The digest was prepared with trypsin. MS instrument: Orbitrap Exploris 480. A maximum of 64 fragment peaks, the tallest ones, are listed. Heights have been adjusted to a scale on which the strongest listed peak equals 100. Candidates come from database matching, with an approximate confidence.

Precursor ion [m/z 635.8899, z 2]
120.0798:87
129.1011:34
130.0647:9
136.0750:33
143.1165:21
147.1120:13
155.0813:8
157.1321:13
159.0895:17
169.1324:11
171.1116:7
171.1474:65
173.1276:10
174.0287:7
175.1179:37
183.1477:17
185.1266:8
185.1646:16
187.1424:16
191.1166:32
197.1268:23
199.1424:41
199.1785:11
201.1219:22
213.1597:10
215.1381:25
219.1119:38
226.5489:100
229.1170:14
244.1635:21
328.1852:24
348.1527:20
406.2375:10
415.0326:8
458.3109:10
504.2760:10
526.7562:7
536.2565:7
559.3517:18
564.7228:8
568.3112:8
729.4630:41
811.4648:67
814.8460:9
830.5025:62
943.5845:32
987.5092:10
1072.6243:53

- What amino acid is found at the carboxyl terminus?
  Residue: arginine (R).

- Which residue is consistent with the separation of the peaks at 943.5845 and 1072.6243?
  The peaks are 129.0398 apart, matching glutamate (E) with residue mass 129.0426.

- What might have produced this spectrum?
  VVELTGLTGILR - almost certain

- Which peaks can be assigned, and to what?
  175.1179 -> y1, 458.3109 -> y4, 559.3517 -> y5, 729.4630 -> y7, 830.5025 -> y8, 943.5845 -> y9, 1072.6243 -> y10, 199.1424 -> b2, 328.1852 -> b3, 171.1474 -> a2

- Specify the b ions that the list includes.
  b2 and b3.

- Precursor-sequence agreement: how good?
  Theoretical m/z 635.8901; mass error -0.3 ppm.

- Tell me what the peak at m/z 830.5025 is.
  At m/z 830.5025 the ion is y8, which denotes the last 8 residues (TGLTGILR), charge 1+.

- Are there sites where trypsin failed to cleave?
  Zero missed sites.